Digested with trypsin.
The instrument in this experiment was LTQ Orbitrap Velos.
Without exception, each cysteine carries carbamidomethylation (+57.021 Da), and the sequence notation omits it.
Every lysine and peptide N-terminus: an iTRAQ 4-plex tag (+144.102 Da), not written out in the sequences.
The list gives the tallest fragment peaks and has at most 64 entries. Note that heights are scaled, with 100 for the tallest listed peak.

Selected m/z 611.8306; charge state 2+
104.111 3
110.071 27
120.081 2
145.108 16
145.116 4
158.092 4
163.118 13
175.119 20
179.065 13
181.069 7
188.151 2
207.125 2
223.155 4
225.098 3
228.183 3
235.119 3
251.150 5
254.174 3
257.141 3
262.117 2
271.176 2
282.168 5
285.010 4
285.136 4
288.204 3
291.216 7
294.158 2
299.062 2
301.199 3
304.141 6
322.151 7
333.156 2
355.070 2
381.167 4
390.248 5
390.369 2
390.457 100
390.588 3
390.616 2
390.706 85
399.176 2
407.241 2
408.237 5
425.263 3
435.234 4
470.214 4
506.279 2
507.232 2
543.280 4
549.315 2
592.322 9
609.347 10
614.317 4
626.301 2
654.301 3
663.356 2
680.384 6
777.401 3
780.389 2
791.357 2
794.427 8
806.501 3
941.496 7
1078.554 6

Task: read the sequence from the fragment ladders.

The 2+ precursor at m/z 611.8306 corresponds to a neutral mass of 1221.647 Da.

Here is the y series, read from the C-terminus and starting from water plus a proton (19.018):
y1 175.119: +156.101 = R
y2 288.204: +113.085 = L/I
y3 425.263: +137.059 = H
y5 609.347: +184.084 = maybe P + S; order not shown
y6 680.384: +71.037 = A
y7 794.427: +114.043 = N
y8 941.496: +147.069 = F
The last y ion falls 281.16 short of MH+, which corresponds to H with the terminal +144.10

Series: b; read from: N-terminus; start: a proton (1.007):
b1 282.168: +281.161 = H with the terminal +144.10
b3 543.280: +261.112 = maybe F + N; order not shown
b4 614.317: +71.037 = A

From these steps alone: HFNA<gap 184.084>HLR. Mass does not tell L from I, so L stands for either.

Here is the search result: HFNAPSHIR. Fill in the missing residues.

PS weighs 184.085, for the gap of 184.084.
Its calculated mass is 1221.649 Da, and the precursor gives 1221.647.

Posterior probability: 0.99
Peak annotations:
- imm. H, 110.07
- y1+, 175.12
- y5+, 609.35
- y5-NH3+, 592.32
- y7+, 794.43
- int(PSH), 322.15
- y8+, 941.50
- y6+, 680.38
- int(PSH-H2O), 304.14
- y3-NH3+, 408.24
- int(HI), 251.15
- b1+, 282.17
- b4+, 614.32
- y1-NH3+, 158.09
- b3+, 543.28
- int(HI-CO), 223.16
- int(PSHI), 435.23
- y7-NH3+, 777.40
- y3+, 425.26
- int(SH), 225.10
- y2+, 288.20
- a1+, 254.17
- int(FN), 262.12
- y6-NH3+, 663.36
- y2-NH3+, 271.18
- imm. F, 120.08
- b6-H2O+, 780.39
- int(FNA), 333.16